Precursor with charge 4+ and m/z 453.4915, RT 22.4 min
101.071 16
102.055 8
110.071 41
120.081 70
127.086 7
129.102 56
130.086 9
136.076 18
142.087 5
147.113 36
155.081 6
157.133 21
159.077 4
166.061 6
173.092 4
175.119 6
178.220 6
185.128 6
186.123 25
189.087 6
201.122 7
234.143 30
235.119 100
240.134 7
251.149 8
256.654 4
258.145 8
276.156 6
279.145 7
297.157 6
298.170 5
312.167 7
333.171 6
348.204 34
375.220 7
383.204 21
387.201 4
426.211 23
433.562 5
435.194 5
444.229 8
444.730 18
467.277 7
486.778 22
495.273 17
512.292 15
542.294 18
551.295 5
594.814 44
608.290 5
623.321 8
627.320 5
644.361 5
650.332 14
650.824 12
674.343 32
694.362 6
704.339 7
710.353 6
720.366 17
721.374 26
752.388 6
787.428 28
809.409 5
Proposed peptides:
#1 PHIFQSEGKIGNQVEK (prob. 99%)
Chemical formula: C80H127N23O25
Cleavages seen: 11 of 15
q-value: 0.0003
Neutral mass: 1809.937 Da
Peptide ends: one end was not made by the enzyme
What each peak is:
- 101.071: imm. Q
- 102.055: imm. E
- 110.071: imm. H
- 120.081: imm. F
- 129.102: y1-H2O+
- 130.086: y1-NH3+
- 147.113: y1+
- 186.123: int GK
- 235.119: b2+
- 251.149: int HI
- 258.145: y2-H2O+
- 276.156: y2+
- 312.167: b5++
- 348.204: b3+
- 375.220: y3+
- 467.277: a4+
- 486.778: y9++
- 495.273: b4+
- 542.294: y10-H2O++
- 551.295: y10++
- 594.814: y11++
- 623.321: b5+
- 650.332: y12-NH3++
- 650.824: y12-NH3++ M+1
- 674.343: y6+
- 710.353: b6+
- 787.428: y7+

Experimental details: Conditions of this sample: run type: standard; material: synthetic tryptic peptide pool. The mass spectrometer used was Orbitrap Fusion ETD, with HCD as the fragmentation method. Material: synthetic peptides.